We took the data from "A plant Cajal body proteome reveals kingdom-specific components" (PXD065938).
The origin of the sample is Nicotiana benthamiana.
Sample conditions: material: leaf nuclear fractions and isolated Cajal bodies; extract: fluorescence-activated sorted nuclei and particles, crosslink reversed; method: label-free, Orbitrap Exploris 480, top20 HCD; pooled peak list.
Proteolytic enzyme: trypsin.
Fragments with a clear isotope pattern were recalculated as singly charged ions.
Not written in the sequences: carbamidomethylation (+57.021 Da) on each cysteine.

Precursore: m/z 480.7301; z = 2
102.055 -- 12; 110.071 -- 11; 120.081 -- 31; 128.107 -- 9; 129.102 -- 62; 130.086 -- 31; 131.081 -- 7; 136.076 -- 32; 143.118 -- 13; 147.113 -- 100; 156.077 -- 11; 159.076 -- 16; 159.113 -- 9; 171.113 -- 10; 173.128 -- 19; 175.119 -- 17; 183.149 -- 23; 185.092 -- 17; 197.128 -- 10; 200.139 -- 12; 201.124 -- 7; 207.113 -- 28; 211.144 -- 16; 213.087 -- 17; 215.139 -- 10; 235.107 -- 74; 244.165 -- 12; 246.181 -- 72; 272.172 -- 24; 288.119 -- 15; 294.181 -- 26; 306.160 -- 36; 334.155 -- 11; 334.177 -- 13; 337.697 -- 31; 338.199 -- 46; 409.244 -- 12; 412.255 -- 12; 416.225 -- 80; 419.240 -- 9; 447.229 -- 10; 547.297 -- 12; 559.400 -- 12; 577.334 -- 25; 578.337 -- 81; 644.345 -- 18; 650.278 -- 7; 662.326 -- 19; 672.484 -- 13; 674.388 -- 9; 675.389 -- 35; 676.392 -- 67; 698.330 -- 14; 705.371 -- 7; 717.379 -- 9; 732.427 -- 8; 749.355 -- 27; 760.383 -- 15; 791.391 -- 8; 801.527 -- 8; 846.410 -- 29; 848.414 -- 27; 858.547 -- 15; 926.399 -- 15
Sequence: NPSDQFPR
Certainty: 90%
Modifications: none
Calculated mass: 959.4461 Da
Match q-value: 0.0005
Stretches of unproven order: none
Peak assignments:
120.081 → imm. F
846.410 → y7
749.355 → y6
272.172 → y2
662.326 → y5
175.119 → y1
547.297 → y4
419.240 → y3